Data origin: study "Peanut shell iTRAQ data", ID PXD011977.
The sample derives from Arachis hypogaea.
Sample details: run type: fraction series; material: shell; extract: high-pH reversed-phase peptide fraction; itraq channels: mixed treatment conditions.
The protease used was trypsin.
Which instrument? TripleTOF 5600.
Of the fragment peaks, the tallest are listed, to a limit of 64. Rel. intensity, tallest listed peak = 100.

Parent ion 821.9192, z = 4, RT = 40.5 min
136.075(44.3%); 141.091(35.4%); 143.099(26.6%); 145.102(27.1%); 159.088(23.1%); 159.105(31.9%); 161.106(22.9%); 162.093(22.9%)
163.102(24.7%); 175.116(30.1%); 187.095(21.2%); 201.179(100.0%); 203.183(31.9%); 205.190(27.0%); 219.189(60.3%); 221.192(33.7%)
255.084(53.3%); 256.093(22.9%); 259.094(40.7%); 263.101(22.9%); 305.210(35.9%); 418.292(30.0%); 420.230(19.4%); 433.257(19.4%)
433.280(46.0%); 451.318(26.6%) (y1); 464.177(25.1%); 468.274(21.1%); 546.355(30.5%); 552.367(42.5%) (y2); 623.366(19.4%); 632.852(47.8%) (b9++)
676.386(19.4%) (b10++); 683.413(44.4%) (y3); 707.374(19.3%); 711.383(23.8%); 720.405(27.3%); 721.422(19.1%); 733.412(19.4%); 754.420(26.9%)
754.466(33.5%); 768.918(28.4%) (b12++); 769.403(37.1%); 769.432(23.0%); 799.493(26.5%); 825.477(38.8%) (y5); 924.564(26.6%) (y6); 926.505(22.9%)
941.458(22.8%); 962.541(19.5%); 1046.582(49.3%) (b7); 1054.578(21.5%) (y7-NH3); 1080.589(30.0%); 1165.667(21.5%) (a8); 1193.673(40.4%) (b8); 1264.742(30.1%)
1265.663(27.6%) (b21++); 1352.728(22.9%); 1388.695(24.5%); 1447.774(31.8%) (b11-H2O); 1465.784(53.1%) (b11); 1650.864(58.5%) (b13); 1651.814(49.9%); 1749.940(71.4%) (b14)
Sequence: (itraq8)-SRPTVNSFASNANVFNSN(deam)FVAAMTK(itraq8) via the M+1 peak
Certainty: doubtful, 35%
Not ruled out: (itraq8)-SRPTVNSFASNANVFN(deam)SNFVAAMTK(itraq8) via the M+1 peak [doubtful, 35%]; (itraq8)-SRPTVNSFASNANVFN(deam)SN(deam)FVAAMTK(itraq8) [doubtful, 15%]